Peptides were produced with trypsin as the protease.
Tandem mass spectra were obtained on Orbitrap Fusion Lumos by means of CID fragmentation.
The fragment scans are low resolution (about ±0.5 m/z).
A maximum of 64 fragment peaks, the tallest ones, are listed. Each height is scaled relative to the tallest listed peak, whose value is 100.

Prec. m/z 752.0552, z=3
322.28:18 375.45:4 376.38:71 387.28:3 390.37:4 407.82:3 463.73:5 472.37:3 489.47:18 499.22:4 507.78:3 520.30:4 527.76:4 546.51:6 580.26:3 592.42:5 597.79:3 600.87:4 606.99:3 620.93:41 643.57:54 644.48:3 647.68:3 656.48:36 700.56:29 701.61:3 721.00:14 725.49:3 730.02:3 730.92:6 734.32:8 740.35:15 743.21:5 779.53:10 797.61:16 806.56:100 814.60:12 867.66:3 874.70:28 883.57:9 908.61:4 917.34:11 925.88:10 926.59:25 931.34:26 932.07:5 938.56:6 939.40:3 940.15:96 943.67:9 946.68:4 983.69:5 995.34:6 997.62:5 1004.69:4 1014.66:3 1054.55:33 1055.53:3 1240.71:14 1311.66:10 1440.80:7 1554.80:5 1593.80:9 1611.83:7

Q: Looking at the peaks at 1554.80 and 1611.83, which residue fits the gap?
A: The interval measures 57.03 and matches glycine (G), residue mass 57.02.

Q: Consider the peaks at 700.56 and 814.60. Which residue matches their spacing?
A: Observed 114.04, residue mass 114.04, matched to asparagine (N).

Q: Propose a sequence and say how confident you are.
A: (tmt)-QC(cam)NFFQWAENGPGIK(tmt) (very high)

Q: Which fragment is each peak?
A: {"322.28": "y4²⁺", "376.38": "y1", "407.82": "y6²⁺", "489.47": "y2", "546.51": "y3", "600.87": "y9²⁺", "620.93": "b7²⁺", "643.57": "y4", "644.48": "y4 M+1", "656.48": "b8²⁺", "700.56": "y5", "701.61": "y5 M+1", "721.00": "b9²⁺", "779.53": "b4", "797.61": "y6-NH3 or b11-H2O²⁺", "806.56": "b11²⁺", "814.60": "y6", "874.70": "b13-H2O²⁺", "883.57": "b13²⁺", "908.61": "b5-H2O", "926.59": "b5 or y7-NH3", "931.34": "b14-H2O²⁺", "940.15": "b14²⁺", "943.67": "y7", "997.62": "y8-NH3", "1014.66": "y8", "1054.55": "b6", "1055.53": "b6 M+1", "1240.71": "b7", "1311.66": "b8", "1440.80": "b9", "1554.80": "b10", "1593.80": "b11-H2O", "1611.83": "b11"}

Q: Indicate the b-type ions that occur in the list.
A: b4, b6, b7, b8, b9, b10, b11, b13 and b14.

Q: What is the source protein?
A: Endonuclease 8-like 3 (NEIL3, Q8TAT5), residues 586 to 600.

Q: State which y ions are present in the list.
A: y1, y2, y3, y4, y5, y6, y7, y8 and y9.